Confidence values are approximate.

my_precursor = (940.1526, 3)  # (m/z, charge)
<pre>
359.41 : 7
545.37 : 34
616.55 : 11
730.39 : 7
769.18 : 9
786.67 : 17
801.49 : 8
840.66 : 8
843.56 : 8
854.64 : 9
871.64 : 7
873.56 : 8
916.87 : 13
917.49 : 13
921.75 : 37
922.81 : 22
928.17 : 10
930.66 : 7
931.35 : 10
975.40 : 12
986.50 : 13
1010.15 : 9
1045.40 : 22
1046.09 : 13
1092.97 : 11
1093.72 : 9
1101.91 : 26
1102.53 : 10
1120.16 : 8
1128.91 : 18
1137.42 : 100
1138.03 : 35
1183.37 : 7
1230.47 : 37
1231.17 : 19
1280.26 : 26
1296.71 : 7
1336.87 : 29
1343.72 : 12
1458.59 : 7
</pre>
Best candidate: IGTYNPNTNPATVDLNFDAALAWVLK - 90%
Elemental formula: C129H196N32O39
Theoretical neutral mass: 2817.4337 Da
Error: +0.8 ppm
Source protein: Small ribosomal subunit protein bS16 (rpsP, Q9RQ15)
Position in protein: 37-62
Organism: Bacteroides thetaiotaomicron
Measured neutral mass: 2817.436 Da
Order not fixed by the main ion series: I1-N9, P10-V13, N16-F17
Annotated peaks: 359.41 is y3, 545.37 is y4, 616.55 is y5, 871.64 is y8, 986.50 is y9, 975.40 is b9, 1343.72 is b13, 1458.59 is b14, 786.67 is b15++, 916.87 is b17++, 1010.15 is b19++, 1045.40 is b20++, 1101.91 is b21++, 1137.42 is b22++, 1230.47 is b23++, 1280.26 is b24++, 1336.87 is b25++, 854.64 is y8-NH3, 1092.97 is b21-H2O++, 1128.91 is b22-H2O++, 843.56 is b16++ or b8-H2O

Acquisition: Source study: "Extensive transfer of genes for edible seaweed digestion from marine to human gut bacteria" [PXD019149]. The sample was prepared from Bacteroides thetaiotaomicron. Bacteroides thetaiotaomicron strain 3731 was grown on seaweed-derived carrageenan or galactose as the sole carbon source, in triplicate. Soluble, secreted and membrane proteomes were enriched and analysed by LC-MS/MS to find proteins used in seaweed polysaccharide degradation. Sample details: strain: 3731. The protease used was trypsin. Data were collected with CID fragmentation on LTQ Orbitrap Classic. MS2 resolution: low (0.5 m/z tolerance).